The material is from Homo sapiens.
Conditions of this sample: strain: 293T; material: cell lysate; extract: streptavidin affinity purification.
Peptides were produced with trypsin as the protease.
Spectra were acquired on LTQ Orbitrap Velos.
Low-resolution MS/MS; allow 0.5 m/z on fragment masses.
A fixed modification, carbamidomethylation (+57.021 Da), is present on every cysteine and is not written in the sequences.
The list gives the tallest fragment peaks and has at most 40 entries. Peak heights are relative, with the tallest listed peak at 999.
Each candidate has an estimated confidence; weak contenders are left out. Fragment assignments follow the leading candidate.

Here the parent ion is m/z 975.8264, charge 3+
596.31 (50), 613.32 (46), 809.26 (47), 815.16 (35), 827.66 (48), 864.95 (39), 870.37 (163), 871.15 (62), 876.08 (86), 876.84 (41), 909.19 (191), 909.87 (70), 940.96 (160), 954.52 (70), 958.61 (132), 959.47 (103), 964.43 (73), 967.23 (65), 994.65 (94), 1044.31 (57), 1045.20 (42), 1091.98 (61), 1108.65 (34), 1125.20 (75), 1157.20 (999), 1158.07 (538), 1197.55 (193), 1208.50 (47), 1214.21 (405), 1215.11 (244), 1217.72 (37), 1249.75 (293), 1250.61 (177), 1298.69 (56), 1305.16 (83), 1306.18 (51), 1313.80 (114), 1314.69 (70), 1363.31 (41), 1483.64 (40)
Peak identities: y17^2+ = 994.65, y18^2+ +V = 1044.31, y19^2+ +E = 1108.65, y20^2+ +P = 1157.20, y21^2+ +N = 1214.21, y23^2+ +QA = 1313.80, y23^3+ = 876.08, y24^2+ +V = 1363.31, y24^3+ = 909.19, b6 = 613.32, y8-H2O = 954.52, y23-H2O^3+ = 870.37, y25-H2O^3+ = 940.96, b6-NH3 = 596.31, y22^2+ or b23-H2O^2+ = 1249.75
Candidate peptides:
1. SLVQANPEVAM[+15.9949]DSIIHMTQHISPTQR[+6.0201] | 0.55
2. SLVQANPEVAMDSIIHM[+15.9949]TQHISPTQR[+6.0201] | 0.35
From protein: Acetyl-CoA carboxylase 1 (ACACA, Q13085)
Species: Homo sapiens
Neutral mass: 2924.457 Da